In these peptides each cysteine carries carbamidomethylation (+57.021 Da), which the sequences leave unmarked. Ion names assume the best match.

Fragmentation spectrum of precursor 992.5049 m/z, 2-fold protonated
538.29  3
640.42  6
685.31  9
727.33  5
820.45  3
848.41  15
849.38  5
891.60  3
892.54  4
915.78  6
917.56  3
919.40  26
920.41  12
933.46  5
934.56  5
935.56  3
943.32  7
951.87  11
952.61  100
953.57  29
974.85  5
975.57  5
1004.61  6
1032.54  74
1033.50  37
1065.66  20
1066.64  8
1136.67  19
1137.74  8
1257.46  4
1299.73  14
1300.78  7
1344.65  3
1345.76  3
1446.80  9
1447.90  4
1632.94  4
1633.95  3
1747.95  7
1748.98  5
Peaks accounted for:
mz,ion
538.29,b5
640.42,y5
685.31,b6
727.33,y6
820.45,a7
848.41,b7
849.38,b7 isotope
919.40,b8
920.41,b8 isotope
952.61,y8
953.57,y8 isotope
1032.54,b9
1033.50,b9 isotope
1065.66,y9
1066.64,y9 isotope
1136.67,y10
1137.74,y10 isotope
1299.73,y11
1300.78,y11 isotope
1344.65,b12
1345.76,b12 isotope
1446.80,y12
1447.90,y12 isotope
1632.94,y14
1633.95,y14 isotope
1747.95,y15
1748.98,y15 isotope
Suggested sequence: VHDGEFYALPQSPQLFK(+8) [0.99]
Mods: a heavy SILAC label on K17
Chemical formula: C87[13C]6H134N20[15N]2O26
Calculated mass: 1982.9982 Da
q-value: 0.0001
Measured neutral mass: 1982.995 Da

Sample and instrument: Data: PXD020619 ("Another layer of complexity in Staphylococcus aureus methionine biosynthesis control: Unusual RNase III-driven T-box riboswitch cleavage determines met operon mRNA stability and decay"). Source organism: Staphylococcus aureus subsp. aureus str. Newman. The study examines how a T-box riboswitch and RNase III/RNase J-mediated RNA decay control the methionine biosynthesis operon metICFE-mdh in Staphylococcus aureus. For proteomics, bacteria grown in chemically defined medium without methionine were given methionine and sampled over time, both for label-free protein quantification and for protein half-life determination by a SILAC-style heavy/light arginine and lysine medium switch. Protease used: trypsin. Precursors were fragmented using CID. Fragments were measured at unit resolution, so match them within 0.5 m/z.